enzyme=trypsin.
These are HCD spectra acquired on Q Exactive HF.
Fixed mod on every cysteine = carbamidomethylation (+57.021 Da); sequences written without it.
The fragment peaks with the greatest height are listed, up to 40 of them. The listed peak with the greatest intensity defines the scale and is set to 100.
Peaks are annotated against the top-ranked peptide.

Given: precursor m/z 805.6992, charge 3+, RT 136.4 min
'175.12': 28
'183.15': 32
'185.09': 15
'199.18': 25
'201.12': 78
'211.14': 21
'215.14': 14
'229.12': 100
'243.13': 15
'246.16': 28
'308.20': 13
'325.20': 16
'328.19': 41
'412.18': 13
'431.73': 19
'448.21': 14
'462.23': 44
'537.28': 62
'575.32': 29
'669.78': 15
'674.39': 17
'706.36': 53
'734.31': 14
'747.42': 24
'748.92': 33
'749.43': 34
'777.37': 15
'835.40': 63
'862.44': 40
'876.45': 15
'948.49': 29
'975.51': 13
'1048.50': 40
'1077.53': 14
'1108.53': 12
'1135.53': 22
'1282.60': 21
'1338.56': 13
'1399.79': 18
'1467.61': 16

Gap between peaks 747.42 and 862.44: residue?
The two peaks differ by 115.02; this matches aspartate (D), residue mass 115.03.

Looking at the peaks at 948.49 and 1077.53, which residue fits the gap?
Observed 129.04, residue mass 129.04, matched to glutamate (E).

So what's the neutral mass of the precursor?
From (m/z − 1.00728) × 3 we get 2414.076 Da.

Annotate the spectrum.
175.12  y1 +R
246.16  y2 +A
462.23  y4 +SE
575.32  y5 +L
706.36  y6 +M
835.40  y7 +E
948.49  y8 +L
1077.53  y9 +E
325.20  b3 +PAR
537.28  b5 +PD
747.42  b7 +PI
862.44  b8 +D
431.73  b8^2+
1338.56  b12
669.78  b12^2+
1467.61  b13 +E
734.31  b13^2+
183.15  internal PI-CO
201.12  internal LS
211.14  internal PI
215.14  internal EL-CO
229.12  internal ID
243.13  internal EL

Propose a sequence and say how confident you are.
{"PARPDPIDMDDDELEMLSEAR": "99%"}

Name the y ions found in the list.
y1, y2, y4, y5, y6, y7, y8 and y9.